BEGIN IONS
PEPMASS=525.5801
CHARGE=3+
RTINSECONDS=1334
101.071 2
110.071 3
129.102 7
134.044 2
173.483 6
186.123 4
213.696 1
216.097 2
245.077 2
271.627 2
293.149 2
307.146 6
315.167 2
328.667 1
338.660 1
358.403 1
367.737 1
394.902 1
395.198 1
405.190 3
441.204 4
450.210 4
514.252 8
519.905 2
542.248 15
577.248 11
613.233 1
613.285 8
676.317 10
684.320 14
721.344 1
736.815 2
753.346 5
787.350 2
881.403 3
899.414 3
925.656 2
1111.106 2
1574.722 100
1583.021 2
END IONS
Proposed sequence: [Gln->pyro-Glu]-QGVHHAASQVGKEED
How sure: 99%
Other candidates: nothing close
Modifications: cyclisation to pyroglutamate on the N-terminus | Calculated monoisotopic mass: 1573.7121 Da | Precursor mass error: +4.0 ppm | Bonds covered: 7 of 14 | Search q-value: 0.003 | Protein: Suprabasin (SBSN, Q6UWP8) | Position in protein: 388-402 | Organism: Homo sapiens | Residues the ladder does not order: Q1-H4, S8-Q9, G11-E14
Explained peaks: 134.04 (y1), 577.25 (y5), 676.32 (y6), 338.66 (y6^2+), 405.19 (b4), 542.25 (b5), 271.63 (b5^2+), 613.29 (b6), 307.15 (b6^2+), 684.32 (b7), 899.41 (b9), 450.21 (b9^2+), 721.34 (b14^2+), 245.08 (y2-H2O), 787.35 (y7-NH3), 753.35 (b8-H2O), 881.40 (b9-H2O), 441.20 (b9-H2O^2+), 514.25 (a5), 519.91 (p-NH3^3+), 1574.72 (p), 186.12 (int(GK)), 216.10 (int(SQ)), 315.17 (int(SQV)), 101.07 (imm(Q)), 110.07 (imm(H))

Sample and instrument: The sample was sourced from Homo sapiens. No protease was added before measurement. Run on Orbitrap Fusion.